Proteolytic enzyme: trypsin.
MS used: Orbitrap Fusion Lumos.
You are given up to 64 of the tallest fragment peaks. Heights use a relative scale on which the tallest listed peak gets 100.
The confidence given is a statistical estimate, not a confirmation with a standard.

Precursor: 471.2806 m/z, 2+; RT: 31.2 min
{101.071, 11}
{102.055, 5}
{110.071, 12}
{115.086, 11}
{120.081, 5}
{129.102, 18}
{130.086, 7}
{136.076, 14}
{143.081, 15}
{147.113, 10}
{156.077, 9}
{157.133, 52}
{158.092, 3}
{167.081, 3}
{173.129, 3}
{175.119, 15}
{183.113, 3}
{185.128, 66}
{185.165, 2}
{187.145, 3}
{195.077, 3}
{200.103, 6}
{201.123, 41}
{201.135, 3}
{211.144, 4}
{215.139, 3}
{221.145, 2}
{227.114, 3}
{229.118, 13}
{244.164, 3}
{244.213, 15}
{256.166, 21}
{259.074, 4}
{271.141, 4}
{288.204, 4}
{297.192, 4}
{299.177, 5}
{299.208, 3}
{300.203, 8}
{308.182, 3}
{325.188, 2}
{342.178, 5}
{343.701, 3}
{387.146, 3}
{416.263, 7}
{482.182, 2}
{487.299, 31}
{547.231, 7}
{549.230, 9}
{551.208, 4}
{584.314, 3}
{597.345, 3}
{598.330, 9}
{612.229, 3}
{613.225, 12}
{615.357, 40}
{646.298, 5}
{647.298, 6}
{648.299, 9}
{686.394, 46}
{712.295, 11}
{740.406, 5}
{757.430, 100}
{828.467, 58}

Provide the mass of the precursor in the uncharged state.
940.547 Da, obtained as 2 × (m/z − 1.00728).

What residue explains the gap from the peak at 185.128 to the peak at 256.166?
A gap of 71.038 fits alanine (A), residue mass 71.037.

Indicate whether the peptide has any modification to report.
Nope.

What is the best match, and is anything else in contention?
IAAAQAQIR, 0.99

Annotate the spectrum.
101.07: imm. Q | 115.09: internal-AA-CO | 143.08: internal-AA | 157.13: a2 | 158.09: y1-NH3 | 175.12: y1 | 185.13: b2 | 200.10: internal-AQ | 256.17: b3 | 271.14: internal-AAQ | 288.20: y2 | 308.18: y5 2+ | 342.18: internal-AAAQ | 343.70: y6 2+ | 416.26: y3 | 487.30: y4 | 598.33: y5-NH3 | 615.36: y5 | 686.39: y6 | 740.41: y7-NH3 | 757.43: y7 | 828.47: y8

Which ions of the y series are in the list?
y1, y2, y3, y4, y5, y6, y7 and y8.